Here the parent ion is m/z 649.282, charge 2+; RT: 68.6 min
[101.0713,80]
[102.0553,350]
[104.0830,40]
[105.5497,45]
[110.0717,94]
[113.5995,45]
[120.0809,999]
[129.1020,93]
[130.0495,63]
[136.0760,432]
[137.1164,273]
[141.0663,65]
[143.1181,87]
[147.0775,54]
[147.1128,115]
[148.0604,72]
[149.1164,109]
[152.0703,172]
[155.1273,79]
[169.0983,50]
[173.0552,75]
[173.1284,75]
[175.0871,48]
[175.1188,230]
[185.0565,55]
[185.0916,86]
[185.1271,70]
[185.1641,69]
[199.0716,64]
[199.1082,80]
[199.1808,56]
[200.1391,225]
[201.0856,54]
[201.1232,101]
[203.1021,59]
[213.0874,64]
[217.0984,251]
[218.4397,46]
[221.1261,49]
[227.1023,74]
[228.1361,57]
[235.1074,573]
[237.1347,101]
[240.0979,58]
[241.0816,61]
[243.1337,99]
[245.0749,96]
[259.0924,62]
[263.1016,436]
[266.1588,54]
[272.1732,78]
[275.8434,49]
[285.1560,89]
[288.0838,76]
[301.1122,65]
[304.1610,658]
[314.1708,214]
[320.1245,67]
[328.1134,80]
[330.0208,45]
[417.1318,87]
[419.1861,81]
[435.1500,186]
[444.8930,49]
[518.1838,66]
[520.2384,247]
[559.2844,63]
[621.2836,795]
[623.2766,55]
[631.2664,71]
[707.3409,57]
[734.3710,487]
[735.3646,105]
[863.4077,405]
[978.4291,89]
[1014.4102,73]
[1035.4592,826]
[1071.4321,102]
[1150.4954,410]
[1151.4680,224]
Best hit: FDGDELTTDER
Certainty: 0.99
Alternatives: nothing close
Mods: none; Elemental formula: C53H80N14O24; Calculated monoisotopic mass: 1296.5470 Da; Intensity explained: 58%; Bonds covered: 10 of 10; Protein: Zinc finger ZZ-type and EF-hand domain-containing protein 1 (ZZEF1, O43149); Position in protein: 2503-2513; Protein's organism: Homo sapiens; Residues the ladder does not order: none
Peak labels: [(175.1188, "y1"), (304.1610, "y2"), (419.1861, "y3"), (520.2384, "y4"), (621.2836, "y5"), (734.3710, "y6"), (863.4077, "y7"), (978.4291, "y8"), (1035.4592, "y9"), (1150.4954, "y10"), (263.1016, "b2"), (320.1245, "b3"), (435.1500, "b4"), (235.1074, "a2"), (173.0552, "DG internal"), (185.0916, "TT-H2O internal"), (203.1021, "TT internal"), (243.1337, "EL internal"), (245.0749, "DE internal"), (288.0838, "DGD internal"), (102.0553, "Imm-E"), (120.0809, "Imm-F")]

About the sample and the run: The analysed material came from Homo sapiens. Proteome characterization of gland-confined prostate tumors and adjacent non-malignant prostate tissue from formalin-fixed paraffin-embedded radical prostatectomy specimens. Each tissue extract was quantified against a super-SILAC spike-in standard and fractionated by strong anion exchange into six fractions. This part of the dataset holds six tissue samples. Conditions of this sample: material: FFPE prostate tissue; extract: whole cell protein extract; method: super-SILAC spike-in, SAX fractionation, Q Exactive. The digesting enzyme was trypsin. Acquired with HCD fragmentation.